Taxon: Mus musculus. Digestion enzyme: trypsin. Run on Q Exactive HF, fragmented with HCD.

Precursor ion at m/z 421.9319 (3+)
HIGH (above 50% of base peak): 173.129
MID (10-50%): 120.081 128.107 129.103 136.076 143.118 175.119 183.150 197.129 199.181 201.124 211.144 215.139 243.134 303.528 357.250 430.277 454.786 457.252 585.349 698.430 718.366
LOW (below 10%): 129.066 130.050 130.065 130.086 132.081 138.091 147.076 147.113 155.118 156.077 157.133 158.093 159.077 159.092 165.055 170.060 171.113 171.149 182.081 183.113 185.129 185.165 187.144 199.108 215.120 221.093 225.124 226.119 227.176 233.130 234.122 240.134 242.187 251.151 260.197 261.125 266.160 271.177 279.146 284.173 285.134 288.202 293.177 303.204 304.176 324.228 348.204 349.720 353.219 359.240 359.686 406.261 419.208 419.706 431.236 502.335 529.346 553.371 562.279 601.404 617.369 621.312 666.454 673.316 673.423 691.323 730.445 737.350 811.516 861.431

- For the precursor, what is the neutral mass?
  (m/z − 1.00728) × 3 = 1262.774 Da.

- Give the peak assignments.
  175.119 = y(1), 457.252 = y(4), 585.349 = y(5), 293.177 = y(5)²⁺, 698.430 = y(6), 349.720 = y(6)²⁺, 811.516 = y(7), 406.261 = y(7)²⁺, 454.786 = y(8)²⁺, 303.528 = y(8)³⁺, 243.134 = b(2), 158.093 = y(1)-NH3, 225.124 = b(2)-H2O, 215.139 = a(2), 324.228 = internal LLP

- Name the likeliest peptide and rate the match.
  {"ELLPLIKPQGR": 0.99}